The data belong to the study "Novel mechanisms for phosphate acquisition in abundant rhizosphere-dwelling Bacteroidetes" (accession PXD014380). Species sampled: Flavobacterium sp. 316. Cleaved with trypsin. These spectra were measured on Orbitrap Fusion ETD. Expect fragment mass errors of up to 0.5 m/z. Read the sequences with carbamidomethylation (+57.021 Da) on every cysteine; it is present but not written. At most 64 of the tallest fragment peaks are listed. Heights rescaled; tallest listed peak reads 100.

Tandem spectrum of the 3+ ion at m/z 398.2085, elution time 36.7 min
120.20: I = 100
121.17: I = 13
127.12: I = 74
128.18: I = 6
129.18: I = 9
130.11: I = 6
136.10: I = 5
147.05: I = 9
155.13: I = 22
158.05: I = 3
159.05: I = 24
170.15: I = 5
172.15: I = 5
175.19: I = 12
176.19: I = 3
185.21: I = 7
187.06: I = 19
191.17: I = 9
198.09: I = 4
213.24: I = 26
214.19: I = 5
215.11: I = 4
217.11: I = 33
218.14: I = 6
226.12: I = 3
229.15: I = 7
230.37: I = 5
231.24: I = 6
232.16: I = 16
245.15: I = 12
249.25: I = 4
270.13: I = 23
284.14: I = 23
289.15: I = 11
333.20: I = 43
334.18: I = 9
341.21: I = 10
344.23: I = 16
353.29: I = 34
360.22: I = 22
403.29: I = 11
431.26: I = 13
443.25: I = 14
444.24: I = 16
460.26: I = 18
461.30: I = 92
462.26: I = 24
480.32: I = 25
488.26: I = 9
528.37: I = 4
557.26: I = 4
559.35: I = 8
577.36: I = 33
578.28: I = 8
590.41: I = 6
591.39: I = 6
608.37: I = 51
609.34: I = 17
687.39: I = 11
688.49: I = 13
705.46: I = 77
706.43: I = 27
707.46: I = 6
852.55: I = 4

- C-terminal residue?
  Lysine (K)

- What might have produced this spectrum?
  GPDAFPFTGRK - firm

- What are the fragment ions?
  immonium F (120.20); y4 (461.30); y6 (705.46); a2 (127.12); y5 (608.37); y6++ (353.29); y6 isotope (706.43); b3 (270.13); b6-H2O++ (284.14); b2 (155.13); y3 (360.22); y5 isotope (609.34); y4-NH3 (444.24); y6-H2O++ (344.23); y4-H2O (443.25); y6-H2O (687.39); b4 (341.21); y1 (147.05); b5 (488.26); y1-H2O (129.18); y10-H2O++ (559.35); y5-H2O (590.41); y4++ (231.24); y7 (852.55)

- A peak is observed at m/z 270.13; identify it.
  The peak at m/z 270.13 comes from b3, that is, the first 3 residues (GPD), charge 1+.

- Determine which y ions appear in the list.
  y1, y3, y4, y5, y6 and y7.